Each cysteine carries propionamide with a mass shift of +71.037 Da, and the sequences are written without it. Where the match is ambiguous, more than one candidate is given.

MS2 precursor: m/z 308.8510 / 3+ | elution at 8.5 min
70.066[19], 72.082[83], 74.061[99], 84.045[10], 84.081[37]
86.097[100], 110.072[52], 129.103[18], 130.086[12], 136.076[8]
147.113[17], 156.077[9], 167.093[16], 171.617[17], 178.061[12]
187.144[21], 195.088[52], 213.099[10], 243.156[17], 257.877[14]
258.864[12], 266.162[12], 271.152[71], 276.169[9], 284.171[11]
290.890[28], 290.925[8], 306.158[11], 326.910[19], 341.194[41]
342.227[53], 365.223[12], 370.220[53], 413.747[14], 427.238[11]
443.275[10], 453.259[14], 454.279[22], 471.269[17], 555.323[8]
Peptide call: RGGVTLGHK, probability 99%
Chemical formula: C39H69N15O11
Calculated mass: 923.5301 Da
Mass error: +1.2 ppm
Share of listed intensity explained: 77%
Bonds covered: 6 of 8
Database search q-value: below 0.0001
Source protein: Sorbitol dehydrogenase (SORD, Q00796)
Residues: 167-175
Species: Homo sapiens
Ions assigned: immonium L/I 86.097, y1^2 74.061, immonium V 72.082, b3 271.152, b4 370.220, a4 342.227, immonium H 110.072, int(GH) 195.088, y3 341.194, immonium K-17 84.081, y4 454.279, y1-18 129.103, b5 471.269, y1 147.113, a3 243.156, int(GH-28) 167.093, b5-18 453.259, y1-17 130.086, y2-18 266.162, y2 284.171, a5 443.275, y5 555.323

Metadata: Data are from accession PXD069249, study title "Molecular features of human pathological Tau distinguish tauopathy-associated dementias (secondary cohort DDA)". Organism of origin: Homo sapiens. Sample details: material: brain tissue, Brodmann area 39; extract: sarkosyl-insoluble fraction; clinical group: corticobasal degeneration. Protein cleavage by trypsin. Acquisition details: instrument Q Exactive HF, fragmentation HCD.